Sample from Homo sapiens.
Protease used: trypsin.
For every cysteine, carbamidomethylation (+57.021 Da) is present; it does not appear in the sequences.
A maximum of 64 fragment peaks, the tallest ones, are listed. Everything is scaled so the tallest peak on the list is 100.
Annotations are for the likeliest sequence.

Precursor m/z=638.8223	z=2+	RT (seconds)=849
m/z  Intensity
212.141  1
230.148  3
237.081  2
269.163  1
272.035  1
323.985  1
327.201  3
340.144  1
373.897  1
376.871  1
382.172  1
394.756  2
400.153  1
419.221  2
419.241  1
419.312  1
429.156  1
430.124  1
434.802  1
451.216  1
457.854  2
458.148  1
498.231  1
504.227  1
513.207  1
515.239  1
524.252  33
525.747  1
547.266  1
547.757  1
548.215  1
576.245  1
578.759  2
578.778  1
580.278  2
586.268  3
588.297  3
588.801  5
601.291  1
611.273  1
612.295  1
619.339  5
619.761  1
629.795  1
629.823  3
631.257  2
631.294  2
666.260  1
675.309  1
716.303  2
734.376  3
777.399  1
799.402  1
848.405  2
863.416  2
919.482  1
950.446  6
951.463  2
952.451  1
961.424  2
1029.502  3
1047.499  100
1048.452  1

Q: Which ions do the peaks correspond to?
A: 419.22 y4, 619.34 y6, 734.38 y7, 863.42 y8, 950.45 y9, 1047.50 y10, 524.25 y10++, 588.30 y11++, 230.15 b2, 327.20 b3, 1029.50 y10-H2O, 515.24 y10-H2O++, 212.14 b2-H2O, 629.82 p-H2O++

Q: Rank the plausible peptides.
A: TKPSEDSLSGQK (0.99)

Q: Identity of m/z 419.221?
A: m/z 419.221 corresponds to y4, i.e. the last 4 residues (SGQK), charge 1+.

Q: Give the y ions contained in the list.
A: y4, y6, y7, y8, y9, y10 and y11.

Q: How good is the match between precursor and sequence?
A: The mass error is -0.5 ppm, as the calculated m/z is 638.8226.